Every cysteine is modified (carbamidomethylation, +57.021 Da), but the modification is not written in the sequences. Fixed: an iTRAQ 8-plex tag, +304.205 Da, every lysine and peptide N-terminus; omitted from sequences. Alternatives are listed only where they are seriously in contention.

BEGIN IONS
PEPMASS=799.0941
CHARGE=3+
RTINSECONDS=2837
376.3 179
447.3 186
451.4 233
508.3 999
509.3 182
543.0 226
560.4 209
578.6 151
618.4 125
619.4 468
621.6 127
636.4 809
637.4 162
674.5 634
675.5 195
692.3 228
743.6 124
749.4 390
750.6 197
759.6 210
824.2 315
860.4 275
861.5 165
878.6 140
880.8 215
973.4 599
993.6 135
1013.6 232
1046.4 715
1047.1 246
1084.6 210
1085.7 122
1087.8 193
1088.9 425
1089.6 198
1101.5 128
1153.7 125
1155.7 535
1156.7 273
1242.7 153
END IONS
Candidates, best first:
  AALNLPEAASCDEIQGK - confident, 99%
Modified residues: only the fixed ones
Chemical formula: C88[13C]14H171N27[15N]2O34S
Error: -2.9 ppm
Explained intensity: 77%
Bond coverage: 14 of 16
Protein match: DNA-directed RNA polymerase I subunit RPA1 (Polr1a, O54889)
Neutral mass: 2394.260 Da
Ion assignments: 376.3 is b1 | 447.3 is b2 | 451.4 is y1 | 508.3 is y2 | 509.3 is y2 M+1 | 543.0 is b8 2+ | 560.4 is b3 | 578.6 is b9 2+ | 618.4 is y3-H2O | 619.4 is y3-NH3 | 636.4 is y3 | 637.4 is y3 M+1 | 674.5 is b4 | 675.5 is b4 M+1 | 692.3 is y10 2+ | 749.4 is y4 | 750.6 is y4 M+1 | 759.6 is b12 2+ | 824.2 is b13 2+ | 878.6 is y5 | 880.8 is b14 2+ | 973.4 is b16 2+ | 993.6 is y6 | 1013.6 is b7 | 1084.6 is b8 | 1085.7 is b8 M+1 | 1153.7 is y7 | 1155.7 is b9 | 1156.7 is b9 M+1 | 1242.7 is b10

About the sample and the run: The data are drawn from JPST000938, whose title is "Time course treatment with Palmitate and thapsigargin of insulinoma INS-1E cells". The origin of the sample is Rattus rattus. The sample: material: INS-1E insulinoma cells; strain: INS-1E. The proteins were cleaved with trypsin. The peptide ions were fragmented by CID; the mass spectrometer was LTQ Orbitrap Velos. Low-resolution MS/MS; allow 0.5 m/z on fragment masses.